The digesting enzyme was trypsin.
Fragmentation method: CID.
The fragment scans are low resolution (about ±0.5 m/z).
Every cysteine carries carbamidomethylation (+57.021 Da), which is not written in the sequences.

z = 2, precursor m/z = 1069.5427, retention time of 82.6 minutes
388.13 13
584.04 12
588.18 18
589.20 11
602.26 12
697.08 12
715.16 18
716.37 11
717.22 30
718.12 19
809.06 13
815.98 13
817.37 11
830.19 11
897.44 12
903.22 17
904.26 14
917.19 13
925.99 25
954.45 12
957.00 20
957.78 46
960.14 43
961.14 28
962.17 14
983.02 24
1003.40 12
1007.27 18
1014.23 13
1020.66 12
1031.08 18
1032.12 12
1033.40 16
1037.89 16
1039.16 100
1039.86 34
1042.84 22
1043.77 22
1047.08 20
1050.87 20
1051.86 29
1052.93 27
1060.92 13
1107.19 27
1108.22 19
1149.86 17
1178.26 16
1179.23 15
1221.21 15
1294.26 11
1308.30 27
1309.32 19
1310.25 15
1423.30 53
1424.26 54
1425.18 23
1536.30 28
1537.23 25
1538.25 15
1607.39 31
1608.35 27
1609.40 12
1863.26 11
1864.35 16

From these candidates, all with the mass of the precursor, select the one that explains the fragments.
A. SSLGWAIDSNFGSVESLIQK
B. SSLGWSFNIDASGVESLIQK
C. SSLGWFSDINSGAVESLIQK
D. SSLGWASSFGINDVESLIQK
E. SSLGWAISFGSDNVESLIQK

A
Matching b and y ions: 20 for A, 11 for B, 9 for C, 9 for D and 11 for E.

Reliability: 0.99
Annotation: 388.13 is y3 +IQK, 588.18 is y5 +SL, 717.22 is y6 +E, 903.22 is y8 +SV, 960.14 is y9 +G, 1107.19 is y10 +F, 1221.21 is y11 +N, 1308.30 is y12 +S, 1423.30 is y13 +D, 1536.30 is y14 +I, 1607.39 is y15 +A, 897.44 is y16++ +W, 715.16 is b7, 830.19 is b8 +D, 917.19 is b9 +S, 1031.08 is b10 +N, 1178.26 is b11 +F, 584.04 is b6-H2O, 697.08 is b7-H2O, 1014.23 is b10-NH3, 961.14 is y9 isotope, 1032.12 is b10 isotope, 1108.22 is y10 isotope, 1179.23 is b11 isotope, 1309.32 is y12 isotope, 1424.26 is y13 isotope, 1537.23 is y14 isotope, 1608.35 is y15 isotope